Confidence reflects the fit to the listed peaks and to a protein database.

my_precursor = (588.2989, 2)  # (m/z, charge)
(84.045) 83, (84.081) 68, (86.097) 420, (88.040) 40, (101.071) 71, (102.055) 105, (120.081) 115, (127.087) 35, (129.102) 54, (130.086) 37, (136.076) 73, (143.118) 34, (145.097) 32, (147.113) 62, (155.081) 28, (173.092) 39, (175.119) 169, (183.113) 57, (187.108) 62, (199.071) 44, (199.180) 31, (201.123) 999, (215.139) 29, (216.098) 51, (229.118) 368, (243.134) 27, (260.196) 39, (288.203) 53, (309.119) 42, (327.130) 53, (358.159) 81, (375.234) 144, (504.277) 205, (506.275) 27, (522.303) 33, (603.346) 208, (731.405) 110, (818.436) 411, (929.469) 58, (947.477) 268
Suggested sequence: DLESQVESLR (prob. 99%)
Formula: C48H82N14O20; Calculated monoisotopic mass: 1174.5830 Da; Share of listed intensity explained: 80%; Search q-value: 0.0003; From protein: Keratin, type I cuticular Ha4 (KRT34, O76011); Residues: 175-184; Protein's organism: Homo sapiens; Observed mass: 1174.583 Da
Peak annotations:
y1 +R	175.119
y2 +L	288.203
y3 +S	375.234
y4 +E	504.277
y5 +V	603.346
y6 +Q	731.405
y7 +S	818.436
y8 +E	947.477
b2 +DL	229.118
b3 +E	358.159
y8-18	929.469
a1	88.040
a2	201.123
int LE-28	215.139
int SQ	216.098
int LE	243.134
imm E-18	84.045
imm L/I	86.097
imm Q	101.071
imm E	102.055

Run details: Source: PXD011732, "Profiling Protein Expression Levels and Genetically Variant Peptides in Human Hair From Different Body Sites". The specimen is from Homo sapiens. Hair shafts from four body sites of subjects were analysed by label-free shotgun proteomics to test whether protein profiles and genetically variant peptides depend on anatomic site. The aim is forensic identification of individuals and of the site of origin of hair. The proteins underwent trypsin digestion. The mass spectrometer used was Q Exactive, with HCD as the fragmentation method.